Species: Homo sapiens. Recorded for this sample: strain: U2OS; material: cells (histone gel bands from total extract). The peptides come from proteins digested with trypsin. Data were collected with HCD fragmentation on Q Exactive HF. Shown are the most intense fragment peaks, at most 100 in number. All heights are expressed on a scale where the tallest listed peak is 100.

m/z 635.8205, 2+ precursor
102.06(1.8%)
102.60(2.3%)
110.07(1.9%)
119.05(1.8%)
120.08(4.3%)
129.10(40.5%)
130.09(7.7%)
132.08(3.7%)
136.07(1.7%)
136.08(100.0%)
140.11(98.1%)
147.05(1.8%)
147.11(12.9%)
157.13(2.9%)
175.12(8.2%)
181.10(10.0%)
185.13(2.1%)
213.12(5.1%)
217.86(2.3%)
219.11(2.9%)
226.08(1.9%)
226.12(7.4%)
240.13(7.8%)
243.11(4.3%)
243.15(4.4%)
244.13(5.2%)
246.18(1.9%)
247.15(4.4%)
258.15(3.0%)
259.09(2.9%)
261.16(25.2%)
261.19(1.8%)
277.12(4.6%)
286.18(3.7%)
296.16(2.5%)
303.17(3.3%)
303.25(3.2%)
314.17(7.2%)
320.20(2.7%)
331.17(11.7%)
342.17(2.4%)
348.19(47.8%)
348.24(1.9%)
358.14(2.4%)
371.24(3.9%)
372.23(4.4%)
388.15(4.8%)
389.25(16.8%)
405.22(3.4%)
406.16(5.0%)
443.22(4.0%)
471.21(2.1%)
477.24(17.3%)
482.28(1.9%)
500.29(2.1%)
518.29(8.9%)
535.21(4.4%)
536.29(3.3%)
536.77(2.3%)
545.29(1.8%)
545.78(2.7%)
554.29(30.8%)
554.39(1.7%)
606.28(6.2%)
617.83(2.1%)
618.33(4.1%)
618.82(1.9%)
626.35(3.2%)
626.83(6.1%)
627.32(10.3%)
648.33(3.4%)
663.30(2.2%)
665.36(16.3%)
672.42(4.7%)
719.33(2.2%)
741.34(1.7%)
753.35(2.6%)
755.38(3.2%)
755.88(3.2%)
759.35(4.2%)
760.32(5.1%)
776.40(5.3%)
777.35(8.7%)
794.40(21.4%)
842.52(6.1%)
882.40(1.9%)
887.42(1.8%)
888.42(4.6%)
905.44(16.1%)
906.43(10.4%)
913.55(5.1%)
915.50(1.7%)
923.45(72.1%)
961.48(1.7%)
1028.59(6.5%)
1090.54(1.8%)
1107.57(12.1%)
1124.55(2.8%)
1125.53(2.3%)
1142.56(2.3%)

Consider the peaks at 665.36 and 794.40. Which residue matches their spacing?
Spacing 129.04 -> glutamate (E), residue mass 129.04.

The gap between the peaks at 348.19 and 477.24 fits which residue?
With a residue mass of 129.04, glutamate (E) matches the gap of 129.05.

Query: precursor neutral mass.
Result 1269.626 Da; calc: (m/z − 1.00728) × 2.

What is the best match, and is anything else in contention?
* YK(+56.03)EEFEKNK | strong

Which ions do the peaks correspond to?
mz,ion
102.06,immonium E
120.08,immonium F
129.10,y1-H2O
130.09,y1-NH3
136.08,immonium Y
147.11,y1
240.13,internal-EK-H2O
243.15,y2-H2O
244.13,y2-NH3
258.15,internal-EK
259.09,internal-EE
261.16,y2
277.12,internal-EF
286.18,internal-K(+56.03)E-CO
296.16,internal-K(+56.03)E-H2O
314.17,internal-K(+56.03)E
320.20,a2
331.17,b2-NH3
348.19,b2
371.24,y3-H2O
372.23,y3-NH3
388.15,internal-EEF-H2O
389.25,y3
406.16,internal-EEF
477.24,b3
500.29,y4-H2O
518.29,y4
545.29,y8-H2O++
545.78,y8-NH3++
554.29,y8++
606.28,b4
648.33,y5-NH3
665.36,y5
753.35,b5
776.40,y6-H2O
794.40,y6
882.40,b6
905.44,y7-H2O
906.43,y7-NH3
923.45,y7
1090.54,y8-NH3
1107.57,y8

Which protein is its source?
LIM and SH3 domain protein 1 (LASP1, Q14847), residues 86 to 94.

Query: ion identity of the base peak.
m/z 136.08, ion immonium Y, the immonium ion of tyrosine.

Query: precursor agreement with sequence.
Compared with the calculated m/z (635.8193), the error amounts to +1.8 ppm.

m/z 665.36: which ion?
m/z 665.36: y5, the last 5 residues (FEKNK), charge 1+.